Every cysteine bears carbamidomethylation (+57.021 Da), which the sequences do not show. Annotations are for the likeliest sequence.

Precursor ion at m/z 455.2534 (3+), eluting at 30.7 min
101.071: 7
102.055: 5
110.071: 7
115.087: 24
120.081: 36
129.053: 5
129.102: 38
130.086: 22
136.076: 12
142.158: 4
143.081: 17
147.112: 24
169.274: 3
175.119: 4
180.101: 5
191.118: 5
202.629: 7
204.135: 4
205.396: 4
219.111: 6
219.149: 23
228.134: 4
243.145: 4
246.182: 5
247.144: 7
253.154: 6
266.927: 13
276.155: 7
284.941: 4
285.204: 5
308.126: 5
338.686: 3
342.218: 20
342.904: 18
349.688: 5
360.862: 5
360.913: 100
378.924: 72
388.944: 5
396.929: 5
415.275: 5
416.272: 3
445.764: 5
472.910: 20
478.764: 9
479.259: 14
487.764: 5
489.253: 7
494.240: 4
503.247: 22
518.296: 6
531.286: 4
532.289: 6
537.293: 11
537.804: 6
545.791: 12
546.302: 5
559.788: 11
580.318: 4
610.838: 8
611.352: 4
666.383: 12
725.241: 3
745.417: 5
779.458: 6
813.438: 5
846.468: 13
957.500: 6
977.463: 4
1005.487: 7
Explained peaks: y1 +K (147.112), y2 +V (246.182), y6 (666.383), y7 +F (813.438), b2 +RK (285.204), b4^2+ +HE (276.155), b5^2+ +F (349.688), b8 +SGY (1005.487), b8^2+ (503.247), b9^2+ +L (559.788), y1-H2O (129.102), y1-NH3 (130.086), y4-NH3^2+ (253.154), b3-H2O^2+ (202.629), b8-H2O^2+ (494.240), internal-SGY (308.126), immonium E (102.055), immonium H (110.071), immonium F (120.081), immonium Y (136.076)
Proposed sequence: RKHEFSGYLVK - 0.99
Molecular formula: C63H98N18O16 | Monoisotopic mass: 1362.7408 Da | Error: -1.8 ppm | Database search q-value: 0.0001 | Neutral mass: 1362.738 Da

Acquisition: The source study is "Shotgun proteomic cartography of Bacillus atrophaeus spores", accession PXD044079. organism=Bacillus atrophaeus ATCC 9372. Sample conditions: strain: ATCC 9372; material: spores; extract: SDS-PAGE single band, trypsin digest. Peptides were generated by digestion with trypsin. Data acquired on Q Exactive HF.